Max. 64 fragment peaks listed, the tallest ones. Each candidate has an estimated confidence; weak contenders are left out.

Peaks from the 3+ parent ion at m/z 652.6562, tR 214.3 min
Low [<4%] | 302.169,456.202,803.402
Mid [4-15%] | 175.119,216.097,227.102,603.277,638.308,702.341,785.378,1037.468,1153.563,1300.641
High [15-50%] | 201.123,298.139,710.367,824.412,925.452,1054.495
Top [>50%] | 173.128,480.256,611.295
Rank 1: SITGPEAFVETNVMGTFR
ID confidence: 0.99
Molecular formula: C86H134N22O28S; Theoretical neutral mass: 1954.9459 Da; Precursor mass error: +0.5 ppm; Intensity explained: 97%; Backbone bonds with an ion: 11 of 17; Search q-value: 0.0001; From protein: dTDP-glucose 4,6-dehydratase (rffG, Q88LZ1)
Peak assignments:
mz,ion
173.13,a2
175.12,y1
201.12,b2
216.10,internal TN
227.10,internal PE
298.14,internal PEA
302.17,b3
480.26,y4
611.30,y5
638.31,b7-18
710.37,y6
785.38,b8-18
803.40,b8
824.41,y7
925.45,y8
1037.47,y9-17
1054.50,y9
1153.56,y10
1300.64,y11

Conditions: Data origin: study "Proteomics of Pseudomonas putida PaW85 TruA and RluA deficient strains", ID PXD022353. The sample material stems from Pseudomonas putida KT2440. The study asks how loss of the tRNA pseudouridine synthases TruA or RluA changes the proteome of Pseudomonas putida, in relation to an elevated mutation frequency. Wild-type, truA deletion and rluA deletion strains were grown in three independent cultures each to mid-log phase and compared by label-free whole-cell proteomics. Sample conditions: strain: PaW85 (KT2440 isogenic); material: whole cells; genotype: truA deletion; medium: M9 glucose + casamino acids; time: mid-log phase. Proteolytic enzyme: trypsin. Mass spectrometer: LTQ Orbitrap XL.